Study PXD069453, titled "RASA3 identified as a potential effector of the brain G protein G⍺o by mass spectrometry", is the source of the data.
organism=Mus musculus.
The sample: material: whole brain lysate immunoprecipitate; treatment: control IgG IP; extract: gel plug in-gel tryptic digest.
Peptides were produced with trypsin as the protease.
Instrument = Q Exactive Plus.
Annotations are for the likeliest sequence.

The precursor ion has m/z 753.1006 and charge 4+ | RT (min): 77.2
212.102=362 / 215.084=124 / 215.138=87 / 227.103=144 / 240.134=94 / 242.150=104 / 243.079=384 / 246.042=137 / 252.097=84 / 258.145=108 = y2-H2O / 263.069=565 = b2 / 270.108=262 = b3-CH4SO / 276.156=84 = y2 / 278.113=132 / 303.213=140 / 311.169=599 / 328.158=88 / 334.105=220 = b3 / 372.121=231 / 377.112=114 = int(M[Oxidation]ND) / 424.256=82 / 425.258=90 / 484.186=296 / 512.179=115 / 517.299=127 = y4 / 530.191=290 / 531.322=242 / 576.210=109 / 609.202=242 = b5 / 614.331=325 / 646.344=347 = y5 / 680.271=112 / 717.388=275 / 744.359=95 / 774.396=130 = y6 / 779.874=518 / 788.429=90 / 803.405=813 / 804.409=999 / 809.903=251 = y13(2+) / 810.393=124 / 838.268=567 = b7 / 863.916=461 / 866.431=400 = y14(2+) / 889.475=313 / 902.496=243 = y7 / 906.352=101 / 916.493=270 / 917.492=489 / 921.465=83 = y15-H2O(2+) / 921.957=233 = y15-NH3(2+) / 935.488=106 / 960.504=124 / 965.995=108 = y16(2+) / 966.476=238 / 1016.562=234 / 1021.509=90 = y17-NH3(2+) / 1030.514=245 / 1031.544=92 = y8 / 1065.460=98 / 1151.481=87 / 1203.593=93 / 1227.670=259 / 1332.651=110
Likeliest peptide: DM[Oxidation]AQM[Oxidation]NDLQAQIEESNKEKQELQEK (confidence 0.99)
Mods: oxidation on M2 and oxidation on M5; Calculated mass: 3008.3703 Da; Organism: Mus musculus